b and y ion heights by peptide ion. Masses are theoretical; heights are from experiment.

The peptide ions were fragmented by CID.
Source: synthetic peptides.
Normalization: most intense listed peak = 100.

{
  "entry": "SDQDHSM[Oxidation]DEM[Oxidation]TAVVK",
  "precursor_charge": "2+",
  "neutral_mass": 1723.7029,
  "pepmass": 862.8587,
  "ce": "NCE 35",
  "peakList": [[246.181, 7, "y2"], [331.125, 1, "b3"], [345.250, 20, "y3"], [397.210, 2, "y7²⁺"], [416.287, 14, "y4"], [446.152, 8, "b4"], [454.723, 1, "y8²⁺"], [517.334, 13, "y5"], [531.177, 1, "b9²⁺"], [571.757, 1, "y10²⁺"], [583.211, 58, "b5"], [604.695, 3, "b10²⁺"], [640.286, 100, "y11²⁺"], [655.219, 7, "b11²⁺"], [664.370, 21, "y6"], [670.243, 36, "b6"], [690.738, 49, "b12²⁺"], [697.800, 32, "y12²⁺"], [740.272, 39, "b13²⁺"], [761.829, 74, "y13²⁺"], [789.806, 36, "b14²⁺"], [793.412, 74, "y7"], [817.278, 17, "b7"], [819.343, 9, "y14²⁺"], [908.439, 26, "y8"], [932.305, 81, "b8"], [1055.475, 27, "y9"], [1061.348, 29, "b9"], [1142.507, 82, "y10"], [1208.383, 14, "b10"], [1279.566, 13, "y11"], [1309.431, 9, "b11"], [1380.468, 25, "b12"], [1394.593, 4, "y12"], [1479.536, 50, "b13"], [1578.605, 21, "b14"]]
}

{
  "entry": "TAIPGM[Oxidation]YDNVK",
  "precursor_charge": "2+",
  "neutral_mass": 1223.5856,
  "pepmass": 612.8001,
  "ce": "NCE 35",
  "peakList": [[173.092, 1, "b2"], [246.181, 1, "y2"], [286.176, 11, "b3"], [360.224, 1, "y3"], [383.229, 1, "b4"], [393.179, 1, "y6²⁺"], [440.250, 1, "b5"], [470.216, 100, "y8²⁺"], [475.251, 1, "y4"], [526.758, 24, "y9²⁺"], [562.276, 1, "y10²⁺"], [587.286, 1, "b6"], [638.314, 1, "y5"], [750.349, 1, "b7"], [785.350, 1, "y6"], [842.371, 1, "y7"], [865.376, 1, "b8"], [939.424, 80, "y8"], [979.419, 1, "b9"], [1052.508, 2, "y9"], [1078.487, 1, "b10"]]
}

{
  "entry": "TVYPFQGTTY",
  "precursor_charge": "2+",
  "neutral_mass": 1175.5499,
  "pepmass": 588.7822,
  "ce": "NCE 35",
  "peakList": [[182.081, 14, "y1"], [201.123, 13, "b2"], [283.129, 15, "y2"], [364.187, 47, "b3"], [384.177, 4, "y3"], [441.198, 32, "y4"], [461.239, 6, "b4"], [569.257, 52, "y5"], [608.308, 33, "b5"], [716.325, 4, "y6"], [736.366, 48, "b6"], [793.388, 3, "b7"], [813.378, 100, "y7"], [894.436, 22, "b8"], [976.441, 7, "y8"], [995.483, 33, "b9"]]
}

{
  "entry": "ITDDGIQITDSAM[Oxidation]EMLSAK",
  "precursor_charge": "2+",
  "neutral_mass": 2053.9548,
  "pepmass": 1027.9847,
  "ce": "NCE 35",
  "peakList": [[305.182, 7, "y3"], [330.166, 1, "b3"], [418.266, 7, "y4"], [445.193, 6, "b4"], [492.230, 1, "y9²⁺"], [502.214, 7, "b5"], [549.307, 4, "y5"], [549.744, 4, "y10²⁺"], [600.268, 1, "y11²⁺"], [615.298, 15, "b6"], [656.810, 1, "y12²⁺"], [678.349, 6, "y6"], [720.839, 2, "y13²⁺"], [743.357, 20, "b7"], [777.381, 2, "y14²⁺"], [805.892, 2, "y15²⁺"], [825.384, 13, "y7"], [856.441, 29, "b8"], [863.405, 4, "y16²⁺"], [896.422, 13, "y8"], [920.919, 5, "y17²⁺"], [957.489, 8, "b9"], [971.443, 8, "y18²⁺"], [983.454, 27, "y9"], [1072.516, 13, "b10"], [1098.481, 30, "y10"], [1159.548, 3, "b11"], [1199.528, 100, "y11"], [1230.585, 4, "b12"], [1312.612, 42, "y12"], [1377.620, 4, "b13"], [1440.671, 40, "y13"], [1506.663, 3, "b14"], [1553.755, 3, "y14"], [1610.776, 6, "y15"], [1637.703, 2, "b15"], [1725.803, 1, "y16"], [1750.787, 7, "b16"], [1837.819, 1, "b17"], [1840.830, 1, "y17"], [1908.857, 1, "b18"]]
}

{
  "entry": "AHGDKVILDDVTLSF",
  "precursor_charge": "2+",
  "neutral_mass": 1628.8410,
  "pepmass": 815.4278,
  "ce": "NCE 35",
  "peakList": [[253.118, 4, "y2"], [266.125, 1, "b3"], [361.203, 1, "b7²⁺"], [366.202, 2, "y3"], [381.152, 2, "b4"], [467.250, 5, "y4"], [475.259, 1, "b9²⁺"], [509.247, 2, "b5"], [532.772, 2, "b10²⁺"], [566.318, 3, "y5"], [582.306, 7, "b11²⁺"], [608.315, 7, "b6"], [625.356, 9, "y11²⁺"], [632.830, 28, "b12²⁺"], [689.372, 58, "b13²⁺"], [711.380, 1, "y13²⁺"], [721.399, 25, "b7"], [732.888, 100, "b14²⁺"], [796.372, 7, "y7"], [834.483, 19, "b8"], [909.456, 10, "y8"], [949.510, 16, "b9"], [1022.540, 5, "y9"], [1064.537, 10, "b10"], [1121.609, 1, "y10"], [1163.605, 24, "b11"], [1249.704, 2, "y11"], [1264.653, 10, "b12"], [1364.731, 1, "y12"], [1377.737, 4, "b13"], [1421.752, 8, "y13"], [1464.769, 1, "b14"]]
}

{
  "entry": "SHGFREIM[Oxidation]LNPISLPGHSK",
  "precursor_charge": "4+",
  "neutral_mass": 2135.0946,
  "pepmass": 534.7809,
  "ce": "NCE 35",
  "peakList": [[186.106, 1, "y3²⁺"], [213.459, 1, "y6³⁺"], [215.098, 1, "b4²⁺"], [225.098, 3, "b2"], [234.145, 1, "y2"], [238.782, 1, "b6³⁺"], [242.470, 1, "y7³⁺"], [263.143, 6, "y5²⁺"], [276.477, 1, "b7³⁺"], [280.164, 4, "y8³⁺"], [282.120, 1, "b3"], [293.148, 1, "b5²⁺"], [312.515, 1, "y9³⁺"], [319.685, 2, "y6²⁺"], [325.489, 1, "b8³⁺"], [357.670, 1, "b6²⁺"], [363.183, 2, "b9³⁺"], [363.201, 2, "y7²⁺"], [371.204, 1, "y3"], [388.224, 1, "y11³⁺"], [401.198, 19, "b10³⁺"], [414.212, 2, "b7²⁺"], [428.225, 3, "y4"], [429.188, 1, "b4"], [433.549, 10, "b11³⁺"], [437.236, 2, "y12³⁺"], [468.269, 6, "y9²⁺"], [471.243, 6, "b12³⁺"], [474.931, 2, "y13³⁺"], [487.729, 6, "b8²⁺"], [500.254, 15, "b13³⁺"], [525.278, 49, "y5"], [525.291, 49, "y10²⁺"], [537.949, 1, "b14³⁺"], [544.271, 3, "b9²⁺"], [570.299, 2, "b15³⁺"], [581.833, 1, "y11²⁺"], [585.289, 1, "b5"], [589.307, 1, "b16³⁺"], [601.293, 100, "b10²⁺"], [634.993, 4, "b17³⁺"], [638.008, 16, "y17³⁺"], [638.362, 16, "y6"], [649.819, 16, "b11²⁺"], [655.350, 3, "y12²⁺"], [664.004, 3, "b18³⁺"], [683.695, 1, "y18³⁺"], [706.361, 6, "b12²⁺"], [711.892, 1, "y13²⁺"], [725.394, 68, "y7"], [749.877, 12, "b13²⁺"], [776.414, 1, "y14²⁺"], [827.416, 1, "b7"], [838.478, 1, "y8"], [854.464, 1, "y15²⁺"], [935.531, 1, "y9"], [951.986, 1, "b17²⁺"], [956.509, 1, "y17²⁺"], [974.451, 1, "b8"], [1025.039, 1, "y18²⁺"], [1049.574, 1, "y10"], [1087.535, 1, "b9"], [1201.578, 1, "b10"]]
}

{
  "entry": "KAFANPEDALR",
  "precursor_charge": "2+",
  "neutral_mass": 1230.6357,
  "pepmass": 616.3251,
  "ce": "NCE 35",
  "peakList": [[175.119, 1, "y1"], [200.139, 3, "b2"], [288.203, 2, "y2"], [302.158, 1, "y5²⁺"], [315.174, 1, "b6²⁺"], [347.208, 3, "b3"], [350.685, 2, "y6²⁺"], [359.240, 37, "y3"], [407.706, 1, "y7²⁺"], [418.245, 11, "b4"], [437.209, 1, "b8²⁺"], [443.225, 1, "y8²⁺"], [474.267, 9, "y4"], [529.269, 1, "b10²⁺"], [532.288, 7, "b5"], [552.278, 1, "y10²⁺"], [603.310, 3, "y5"], [629.341, 1, "b6"], [700.362, 100, "y6"], [758.383, 5, "b7"], [814.405, 42, "y7"], [873.410, 33, "b8"], [885.442, 31, "y8"], [944.447, 2, "b9"], [1032.511, 40, "y9"], [1057.531, 6, "b10"], [1103.548, 37, "y10"]]
}

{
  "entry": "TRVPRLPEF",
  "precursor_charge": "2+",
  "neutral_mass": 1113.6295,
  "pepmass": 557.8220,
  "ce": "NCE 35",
  "peakList": [[166.086, 7, "y1"], [258.156, 19, "b2"], [295.129, 8, "y2"], [305.693, 30, "b5²⁺"], [331.187, 2, "y5²⁺"], [357.224, 11, "b3"], [362.235, 13, "b6²⁺"], [379.713, 2, "y6²⁺"], [392.182, 31, "y3"], [410.761, 10, "b7²⁺"], [429.248, 4, "y7²⁺"], [454.277, 3, "b4"], [475.283, 100, "b8²⁺"], [505.266, 14, "y4"], [507.298, 9, "y8²⁺"], [610.378, 7, "b5"], [661.367, 4, "y5"], [723.462, 3, "b6"], [758.420, 50, "y6"], [820.515, 6, "b7"], [857.488, 40, "y7"], [949.558, 10, "b8"], [1013.589, 1, "y8"]]
}

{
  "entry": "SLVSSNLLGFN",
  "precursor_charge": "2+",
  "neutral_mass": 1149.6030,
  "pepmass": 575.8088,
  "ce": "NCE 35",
  "peakList": [[201.123, 9, "b2"], [280.129, 10, "y2"], [300.192, 26, "b3"], [337.151, 58, "y3"], [387.224, 23, "b4"], [450.235, 71, "y4"], [474.256, 16, "b5"], [563.319, 33, "y5"], [588.299, 7, "b6"], [677.362, 28, "y6"], [701.383, 62, "b7"], [764.394, 25, "y7"], [814.467, 100, "b8"], [851.426, 80, "y8"], [871.488, 17, "b9"], [950.494, 11, "y9"], [1018.557, 50, "b10"]]
}

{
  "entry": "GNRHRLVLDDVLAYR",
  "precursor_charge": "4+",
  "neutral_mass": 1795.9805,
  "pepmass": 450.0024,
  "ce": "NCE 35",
  "peakList": [[155.749, 1, "b4³⁺"], [172.072, 1, "b2"], [175.119, 2, "y1"], [205.113, 4, "y3²⁺"], [233.119, 1, "b4²⁺"], [245.477, 1, "b6³⁺"], [261.655, 33, "y4²⁺"], [278.500, 1, "b7³⁺"], [311.170, 2, "b5²⁺"], [311.190, 2, "y5²⁺"], [316.195, 1, "b8³⁺"], [328.173, 2, "b3"], [338.182, 19, "y2"], [354.537, 1, "b9³⁺"], [392.879, 32, "b10³⁺"], [409.219, 52, "y3"], [425.902, 39, "b11³⁺"], [426.217, 39, "y7²⁺"], [444.926, 1, "y11³⁺"], [463.597, 33, "b12³⁺"], [465.232, 1, "b4"], [473.788, 1, "b8²⁺"], [482.759, 1, "y8²⁺"], [487.276, 26, "b13³⁺"], [490.612, 1, "y12³⁺"], [522.303, 50, "y4"], [531.302, 3, "b9²⁺"], [532.293, 2, "y9²⁺"], [541.630, 1, "b14³⁺"], [542.646, 1, "y13³⁺"], [580.660, 1, "y14³⁺"], [588.815, 91, "b10²⁺"], [588.835, 91, "y10²⁺"], [621.333, 1, "b5"], [621.372, 1, "y5"], [638.349, 100, "b11²⁺"], [694.891, 10, "b12²⁺"], [730.410, 1, "b13²⁺"], [734.417, 1, "b6"], [735.415, 1, "y12²⁺"], [736.399, 1, "y6"], [813.465, 1, "y13²⁺"], [851.426, 1, "y7"], [946.569, 1, "b8"]]
}

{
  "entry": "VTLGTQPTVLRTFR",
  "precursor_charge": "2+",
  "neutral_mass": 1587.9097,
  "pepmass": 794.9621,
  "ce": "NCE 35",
  "peakList": [[314.207, 4, "b3"], [322.187, 12, "y2"], [371.229, 10, "b4"], [423.235, 34, "y3"], [472.277, 9, "b5"], [495.298, 50, "y8²⁺"], [559.327, 21, "y9²⁺"], [579.336, 10, "y4"], [583.848, 10, "b11²⁺"], [600.335, 33, "b6"], [609.851, 72, "y10²⁺"], [634.372, 15, "b12²⁺"], [638.362, 65, "y11²⁺"], [692.420, 28, "y5"], [694.904, 86, "y12²⁺"], [697.388, 17, "b7"], [745.428, 72, "y13²⁺"], [798.436, 1, "b8"], [892.536, 9, "y7"], [897.504, 4, "b9"], [989.589, 96, "y8"], [1010.588, 13, "b10"], [1117.648, 15, "y9"], [1166.689, 27, "b11"], [1218.695, 21, "y10"], [1267.737, 20, "b12"], [1275.717, 12, "y11"], [1388.801, 11, "y12"], [1414.805, 100, "b13"]]
}